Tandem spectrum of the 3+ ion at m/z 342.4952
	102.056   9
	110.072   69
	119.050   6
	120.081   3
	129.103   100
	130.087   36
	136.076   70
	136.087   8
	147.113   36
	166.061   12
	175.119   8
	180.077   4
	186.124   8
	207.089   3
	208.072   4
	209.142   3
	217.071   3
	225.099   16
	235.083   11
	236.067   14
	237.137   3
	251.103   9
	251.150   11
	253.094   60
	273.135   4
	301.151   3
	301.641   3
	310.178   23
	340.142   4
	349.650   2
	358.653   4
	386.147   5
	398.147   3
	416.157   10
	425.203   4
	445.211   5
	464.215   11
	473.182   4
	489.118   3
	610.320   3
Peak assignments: {"147.113": "y1", "310.178": "y2", "425.203": "y3", "610.320": "y5", "253.094": "b2", "416.157": "b3", "473.182": "b4", "358.653": "b6²⁺", "129.103": "y1-H2O", "130.087": "y1-NH3", "235.083": "b2-H2O", "398.147": "b3-H2O", "349.650": "b6-H2O²⁺", "225.099": "a2", "186.124": "internal GK", "301.151": "internal GKD", "464.215": "internal YGKD", "110.072": "imm H", "136.076": "imm Y"}
Sequence: DHYGKDYK
Confidence: confident
Chemical formula: C46H64N12O15; Matched intensity: 79%; Bonds covered: 6 of 7; Protein: DNA-directed RNA polymerase subunit beta' (rpoC, A0AA87NRH8); Protein positions: 1181-1188

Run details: The sample: material: cell pellet. The enzyme used for digestion was trypsin. Acquisition was done on Q Exactive.